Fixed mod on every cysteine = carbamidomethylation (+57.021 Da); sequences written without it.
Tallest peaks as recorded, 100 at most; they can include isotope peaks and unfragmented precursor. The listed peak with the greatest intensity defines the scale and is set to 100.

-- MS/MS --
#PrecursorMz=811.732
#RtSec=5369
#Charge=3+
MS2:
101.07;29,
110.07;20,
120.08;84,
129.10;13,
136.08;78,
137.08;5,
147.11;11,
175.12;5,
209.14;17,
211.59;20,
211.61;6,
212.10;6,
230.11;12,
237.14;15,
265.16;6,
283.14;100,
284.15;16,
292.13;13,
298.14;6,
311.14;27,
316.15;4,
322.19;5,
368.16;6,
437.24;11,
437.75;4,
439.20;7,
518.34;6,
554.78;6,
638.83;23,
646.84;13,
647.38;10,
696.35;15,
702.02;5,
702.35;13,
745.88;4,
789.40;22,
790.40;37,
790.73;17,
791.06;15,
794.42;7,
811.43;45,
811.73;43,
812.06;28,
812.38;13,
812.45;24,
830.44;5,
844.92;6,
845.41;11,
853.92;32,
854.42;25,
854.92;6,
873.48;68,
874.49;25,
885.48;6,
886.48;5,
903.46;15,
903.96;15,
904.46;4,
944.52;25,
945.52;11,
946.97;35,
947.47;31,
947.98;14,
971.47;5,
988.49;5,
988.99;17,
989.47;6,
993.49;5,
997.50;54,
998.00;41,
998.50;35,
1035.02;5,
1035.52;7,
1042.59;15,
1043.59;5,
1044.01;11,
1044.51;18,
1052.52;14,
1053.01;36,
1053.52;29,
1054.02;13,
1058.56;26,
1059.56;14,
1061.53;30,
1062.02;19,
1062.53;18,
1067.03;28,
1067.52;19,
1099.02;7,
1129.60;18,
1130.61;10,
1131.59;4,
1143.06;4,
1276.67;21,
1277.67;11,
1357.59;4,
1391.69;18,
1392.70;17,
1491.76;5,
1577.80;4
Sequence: FYQTSVESVDFANAPEESRKK picked at isotope +1
Est. probability: 90%
Runners-up: none in contention
Modifications: none | Chemical formula: C107H162N28O37 | Explained intensity: 71% | Bonds covered: 17 of 20 | Protein: Serpin B3 (SERPINB3, P29508) | Residues: 126-146 | Organism: Homo sapiens | Precursor neutral mass: 2432.174 Da (M+1 peak) | Residues the ladder does not order: P15-E16, S18-K20
Fragment assignments:
| m/z | ion |
|---|---|
| 101.07 | imm(Q) |
| 120.08 | imm(F) |
| 129.10 | y1-H2O |
| 136.08 | imm(Y) |
| 137.08 | imm(Y) 13C |
| 147.11 | y1 |
| 212.10 | int(QT-H2O) |
| 230.11 | int(QT) |
| 283.14 | a2 |
| 284.15 | a2 13C |
| 292.13 | int(YQ) |
| 298.14 | int(APE) |
| 311.14 | b2 |
| 316.15 | int(SVE) |
| 437.24 | y7^2+ |
| 437.75 | y7^2+ 13C |
| 439.20 | b3 |
| 518.34 | y4 |
| 638.83 | y11^2+ |
| 647.38 | y5 |
| 696.35 | y12^2+ |
| 745.88 | y13^2+ |
| 789.40 | y14^2+ |
| 844.92 | y15-H2O^2+ |
| 845.41 | y15-NH3^2+ |
| 853.92 | y15^2+ |
| 854.42 | y15^2+ 13C |
| 854.92 | y15^2+ 13C2 |
| 873.48 | y7 |
| 874.49 | y7 13C |
| 903.46 | y16^2+ |
| 903.96 | y16^2+ 13C |
| 904.46 | y16^2+ 13C2 |
| 944.52 | y8 |
| 945.52 | y8 13C |
| 946.97 | y17^2+ |
| 947.47 | y17^2+ 13C |
| 947.98 | y17^2+ 13C2 |
| 988.49 | y18-H2O^2+ |
| 988.99 | y18-NH3^2+ |
| 997.50 | y18^2+ |
| 998.00 | y18^2+ 13C |
| 998.50 | y18^2+ 13C2 |
| 1052.52 | y19-H2O^2+ |
| 1053.01 | y19-NH3^2+ |
| 1053.52 | y19-NH3^2+ 13C |
| 1054.02 | y19-NH3^2+ 13C2 |
| 1058.56 | y9 |
| 1059.56 | y9 13C |
| 1061.53 | y19^2+ |
| 1062.02 | y19^2+ 13C |
| 1062.53 | y19^2+ 13C2 |
| 1129.60 | y10 |
| 1130.61 | y10 13C |
| 1143.06 | y20^2+ |
| 1276.67 | y11 |
| 1277.67 | y11 13C |
| 1357.59 | b12-NH3 |
| 1391.69 | y12 |
| 1392.70 | y12 13C |
| 1577.80 | y14 |

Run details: The sample is from Homo sapiens. Experimental condition: material: stimulated saliva; extract: LysC and trypsin digest; method: nano-LC C18 reversed phase, Q Exactive HF, top12 DDA HCD. Digest: trypsin. Fragmentation was carried out by HCD.